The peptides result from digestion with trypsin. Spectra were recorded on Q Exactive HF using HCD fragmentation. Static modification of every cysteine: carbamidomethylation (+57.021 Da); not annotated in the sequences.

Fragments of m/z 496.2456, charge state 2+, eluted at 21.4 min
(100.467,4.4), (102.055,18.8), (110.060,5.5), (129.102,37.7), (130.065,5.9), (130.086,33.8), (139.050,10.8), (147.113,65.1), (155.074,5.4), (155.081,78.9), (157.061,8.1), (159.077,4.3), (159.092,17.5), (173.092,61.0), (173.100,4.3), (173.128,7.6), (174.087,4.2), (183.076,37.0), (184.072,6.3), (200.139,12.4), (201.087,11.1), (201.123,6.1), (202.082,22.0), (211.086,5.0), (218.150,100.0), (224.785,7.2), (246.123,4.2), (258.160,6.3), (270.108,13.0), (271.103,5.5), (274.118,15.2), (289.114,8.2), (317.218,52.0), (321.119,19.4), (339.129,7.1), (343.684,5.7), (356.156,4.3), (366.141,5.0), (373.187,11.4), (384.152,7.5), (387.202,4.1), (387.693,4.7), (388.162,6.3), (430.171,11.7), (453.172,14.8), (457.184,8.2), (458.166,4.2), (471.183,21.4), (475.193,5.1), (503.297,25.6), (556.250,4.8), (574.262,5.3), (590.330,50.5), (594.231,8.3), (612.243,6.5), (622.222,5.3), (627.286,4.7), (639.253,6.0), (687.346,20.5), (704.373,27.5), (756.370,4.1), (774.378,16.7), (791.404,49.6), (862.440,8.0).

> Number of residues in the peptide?
A total of 9 residues.

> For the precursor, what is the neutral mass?
990.477 Da, the result of (m/z minus 1.00728) times 2.

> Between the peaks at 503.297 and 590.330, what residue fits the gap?
The two peaks differ by 87.033; this matches serine (S), residue mass 87.032.

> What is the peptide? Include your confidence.
1) EASNSWVAK (99%)

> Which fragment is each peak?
{"102.06": "a1", "129.10": "y1-18", "130.09": "y1-17", "147.11": "y1", "159.08": "int. AS", "159.09": "immonium W", "173.09": "a2", "174.09": "int. SN-28", "183.08": "b2-18", "184.07": "int. SN-18", "200.14": "y2-18", "201.09": "b2", "201.12": "y2-17", "202.08": "int. SN", "218.15": "y2", "246.12": "int. SW-28", "270.11": "b3-18", "271.10": "int. SNS-18", "274.12": "int. SW", "289.11": "int. SNS", "317.22": "y3", "343.68": "y6-18(2+)", "373.19": "int. SWV", "384.15": "b4-18", "387.20": "y7-18(2+)", "387.69": "y7-17(2+)", "388.16": "int. NSW", "471.18": "b5-18", "475.19": "int. SNSW", "503.30": "y4", "590.33": "y5", "687.35": "y6-17", "704.37": "y6", "774.38": "y7-17", "791.40": "y7", "862.44": "y8"}

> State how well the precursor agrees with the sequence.
We calculate m/z 496.2458, so the error is -0.4 ppm.

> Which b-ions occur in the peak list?
b2.